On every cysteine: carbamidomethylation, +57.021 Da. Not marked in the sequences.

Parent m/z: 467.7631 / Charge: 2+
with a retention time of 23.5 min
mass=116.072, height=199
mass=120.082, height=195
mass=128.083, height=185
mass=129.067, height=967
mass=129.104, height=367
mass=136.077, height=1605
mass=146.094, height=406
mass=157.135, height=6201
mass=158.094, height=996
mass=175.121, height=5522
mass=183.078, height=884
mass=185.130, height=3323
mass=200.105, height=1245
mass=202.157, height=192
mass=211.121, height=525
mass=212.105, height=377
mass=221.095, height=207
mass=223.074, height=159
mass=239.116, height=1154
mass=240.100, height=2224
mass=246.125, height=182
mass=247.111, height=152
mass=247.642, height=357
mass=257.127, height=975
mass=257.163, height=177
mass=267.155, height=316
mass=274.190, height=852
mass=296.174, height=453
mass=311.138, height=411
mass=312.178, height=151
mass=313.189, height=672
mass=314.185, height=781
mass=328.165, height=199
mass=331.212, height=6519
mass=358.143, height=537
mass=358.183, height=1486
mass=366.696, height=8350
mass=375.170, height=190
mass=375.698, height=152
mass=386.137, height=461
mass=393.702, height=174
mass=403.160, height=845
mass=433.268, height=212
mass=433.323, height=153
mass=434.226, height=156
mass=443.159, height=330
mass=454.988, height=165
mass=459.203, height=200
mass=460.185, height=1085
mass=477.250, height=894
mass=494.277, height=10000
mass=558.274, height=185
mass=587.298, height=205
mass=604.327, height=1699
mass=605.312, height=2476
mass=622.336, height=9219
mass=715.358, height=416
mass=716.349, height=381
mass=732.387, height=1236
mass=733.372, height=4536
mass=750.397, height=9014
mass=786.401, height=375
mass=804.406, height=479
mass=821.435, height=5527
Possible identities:
1) LAQQYGVR: 99%
Molecular formula: C41H67N13O12
Calculated mass: 933.5032 Da
Explained intensity: 72%
Bond coverage: 7 of 7
Taxon: Homo sapiens
Neutral mass: 933.512 Da
Residues whose order the peaks leave open: none
Fragment annotation: [(136.08, "Y immonium"), (157.14, "a2"), (158.09, "y1-NH3"), (175.12, "y1"), (185.13, "b2"), (200.11, "internal AQ"), (221.10, "internal YG"), (247.64, "y4++"), (257.13, "internal QQ"), (257.16, "y2-NH3"), (274.19, "y2"), (313.19, "b3"), (314.19, "y3-NH3"), (328.17, "internal AQQ"), (331.21, "y3"), (375.70, "y6++"), (477.25, "y4-NH3"), (494.28, "y4"), (605.31, "y5-NH3"), (622.34, "y5"), (733.37, "y6-NH3"), (750.40, "y6"), (804.41, "y7-NH3"), (821.44, "y7")]

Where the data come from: Organism: Homo sapiens. Fragmentation | HCD.